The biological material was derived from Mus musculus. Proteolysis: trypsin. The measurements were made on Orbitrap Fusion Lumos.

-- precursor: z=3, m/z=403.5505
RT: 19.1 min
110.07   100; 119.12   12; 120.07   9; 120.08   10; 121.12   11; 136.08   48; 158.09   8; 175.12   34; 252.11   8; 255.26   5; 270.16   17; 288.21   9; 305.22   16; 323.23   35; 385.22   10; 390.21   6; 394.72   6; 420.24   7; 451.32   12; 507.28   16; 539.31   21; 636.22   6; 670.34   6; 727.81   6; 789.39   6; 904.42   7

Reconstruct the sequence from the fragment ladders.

For the precursor at m/z 403.5505 in charge state 3+, the neutral mass is 1207.630 Da.

Series: y; read from: C-terminus; start: water plus a proton (19.018):
y1 175.12: +156.10 = R
y2 288.21: +113.09 = L/I
y4 539.31: +251.10 = a gap that could be H + N
y6 789.39: +250.08 = a gap that could be S + Y
Beyond the last y ion, up to the whole peptide (MH+): 419.25 = D with the terminal +304.21

With a proton (1.007) as the starting point, the b ladder from the N-terminus reads:
b1 420.24: +419.23 = D with the terminal +304.21
b2 507.28: +87.04 = S
b3 670.34: +163.06 = Y

Partial sequence: [TMTpro]-DSY{251.10}LR. Each L may be isoleucine.

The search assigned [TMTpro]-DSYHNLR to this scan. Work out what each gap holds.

HN accounts for the 251.10 gap (calc. 251.102).
Total: 1207.627 Da calculated, 1207.630 Da from the precursor.

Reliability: strong, 95%
Assigned peaks:
110.07  imm(H)
136.08  imm(Y)
175.12  y1
539.31  y4
270.16  y4^2
305.22  cleaved tag
507.28  b2
385.22  y3-NH3
288.21  y2
252.11  int HN
158.09  y1-NH3
420.24  b1
904.42  b5-NH3
670.34  b3
789.39  y6